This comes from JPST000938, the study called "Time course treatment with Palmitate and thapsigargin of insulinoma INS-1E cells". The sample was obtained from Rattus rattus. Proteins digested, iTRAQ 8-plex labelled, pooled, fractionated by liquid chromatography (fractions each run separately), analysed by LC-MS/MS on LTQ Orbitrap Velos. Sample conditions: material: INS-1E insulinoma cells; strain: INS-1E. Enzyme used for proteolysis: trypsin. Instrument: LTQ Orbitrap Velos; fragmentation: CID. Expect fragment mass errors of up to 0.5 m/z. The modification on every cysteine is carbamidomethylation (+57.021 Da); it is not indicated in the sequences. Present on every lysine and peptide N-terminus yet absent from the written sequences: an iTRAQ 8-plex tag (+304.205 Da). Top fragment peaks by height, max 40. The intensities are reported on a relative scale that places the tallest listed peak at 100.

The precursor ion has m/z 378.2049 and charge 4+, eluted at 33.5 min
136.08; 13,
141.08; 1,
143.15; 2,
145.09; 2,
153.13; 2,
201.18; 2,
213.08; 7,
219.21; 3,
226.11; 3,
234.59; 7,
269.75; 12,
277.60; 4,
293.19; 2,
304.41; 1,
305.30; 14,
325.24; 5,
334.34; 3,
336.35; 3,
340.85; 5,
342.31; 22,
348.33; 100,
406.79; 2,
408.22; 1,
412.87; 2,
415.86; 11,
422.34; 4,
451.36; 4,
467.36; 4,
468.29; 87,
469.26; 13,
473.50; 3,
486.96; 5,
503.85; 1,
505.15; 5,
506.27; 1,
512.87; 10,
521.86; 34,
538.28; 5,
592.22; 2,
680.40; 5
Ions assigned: [(451.36, "y(1) +K"), (538.28, "y(2) +S"), (269.75, "y(2)++"), (334.34, "y(3)++ +E"), (415.86, "y(4)++ +Y"), (473.50, "y(5)++ +D"), (521.86, "y(6)++ +P"), (468.29, "b(1) +Y"), (680.40, "b(3) +PD"), (422.34, "b(4)++ +Y"), (486.96, "b(5)++ +E"), (512.87, "y(6)-H2O++"), (136.08, "imm. Y"), (469.26, "b(1) iso1")]
Best match: YPDYESK (prob. 99%)
Mass error: -4.5 ppm
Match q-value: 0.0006
Stretches of unproven order: none